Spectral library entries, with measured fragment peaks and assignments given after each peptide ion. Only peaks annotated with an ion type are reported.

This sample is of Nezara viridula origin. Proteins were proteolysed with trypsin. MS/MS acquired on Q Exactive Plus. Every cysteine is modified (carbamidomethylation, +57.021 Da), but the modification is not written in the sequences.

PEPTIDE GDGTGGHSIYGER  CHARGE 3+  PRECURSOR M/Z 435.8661
102.056 58 imm E
110.072 463 imm H
131.082 176 internal GT-CO
136.076 810 imm Y
145.061 429 a2
155.045 74 b2-H2O
159.077 80 internal GT
173.056 652 b2
175.119 366 y1
195.088 70 internal GH
212.067 102 b3-H2O
230.077 94 b3
252.110 156 internal GGH
262.625 60 y4^2
282.613 71 b7-H2O^2
339.141 112 internal GGHS
361.183 443 y3
422.209 251 y7-H2O^2
431.215 440 y7^2
459.727 100 y8^2
479.233 219 y9-H2O^2
488.237 860 y9^2
524.247 999 y4
529.754 83 y10-H2O^2
538.758 253 y10^2
558.265 519 y11-H2O^2
567.272 582 y11^2
637.331 366 y5
724.363 934 y6
861.425 71 y7
975.464 57 y9
Estimated probability: 0.99

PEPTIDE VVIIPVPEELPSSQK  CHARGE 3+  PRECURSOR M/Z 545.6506
129.102 86 y1-H2O
147.113 81 y1
169.133 309 internal PV-CO
171.149 565 a2
197.128 255 internal PV
199.108 165 internal PE-CO
199.144 607 b2
199.180 200 internal II-CO
211.144 85 internal IP
213.159 76 internal VI
227.102 379 internal PE
227.175 88 internal II
258.144 42 y2-NH3
273.647 253 y5^2
310.212 74 internal IPV
312.228 768 b3
324.227 49 internal IIP
326.241 59 internal VII
356.144 441 internal PEE
362.202 129 y3
397.316 110 a4
400.182 92 internal PSSQ
423.223 81 internal PVPE
425.311 353 b4
449.236 117 y4
469.229 171 internal PEEL
498.752 130 y9-H2O^2
507.758 999 y9^2
522.365 202 b5
528.275 102 y5-H2O
529.260 49 y5-NH3
552.266 107 internal PVPEE
621.432 138 b6
659.372 250 y6
665.345 62 internal PVPEEL
770.408 59 y7-H2O
788.412 339 y7
899.440 49 y8-H2O
917.452 231 y8
976.577 58 b9
1014.508 695 y9
1210.629 101 y11
Estimated probability: 0.99

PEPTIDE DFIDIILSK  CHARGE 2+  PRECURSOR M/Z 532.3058
86.097 511 imm L/I
120.081 181 imm F
129.102 36 y1-H2O
147.113 28 y1
201.123 26 internal LS
229.117 42 internal ID
234.144 134 y2
235.107 999 a2
263.102 391 b2
342.201 210 internal IDI
347.227 235 y3
455.285 114 internal IDII
460.310 122 y4
491.207 28 b4
573.397 89 y5
688.424 421 y6
801.505 300 y7
Estimated probability: 0.99

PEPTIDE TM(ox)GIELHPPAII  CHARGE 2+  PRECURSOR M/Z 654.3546
110.071 107 imm H
132.102 114 y1
185.092 212 b2-CH4SO
227.175 49 y2-H2O
245.186 51 y2
249.090 437 b2
266.149 43 internal PPA
306.111 204 b3
379.234 144 internal PPAI
391.200 150 a4
413.277 33 y4
419.195 37 b4
510.328 999 y5
532.264 267 b10^2
734.378 37 b7-CH4SO
760.467 36 y7
798.378 147 b7
889.513 201 y8
1002.597 48 y9
1059.618 616 y10
1063.515 117 b10
Estimated probability: 0.99

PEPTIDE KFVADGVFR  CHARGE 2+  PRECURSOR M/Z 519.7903
72.081 73 imm V
84.081 999 imm K-NH3
101.107 122 a1
120.081 98 imm F
175.119 91 y1
219.149 51 internal FV-CO
247.146 13 internal FV
258.160 68 b2-H2O
259.143 90 b2-NH3
276.170 116 b2
305.161 22 y2-NH3
322.184 16 y2
357.228 69 b3-H2O
358.213 21 b3-NH3
375.239 68 b3
446.277 18 b4
478.276 327 y4
510.784 19 prec-H2O^2
511.278 101 prec-NH3^2
561.303 16 b5
593.304 111 y5
664.340 446 y6
763.409 708 y7
910.475 573 y8
Estimated probability: 0.99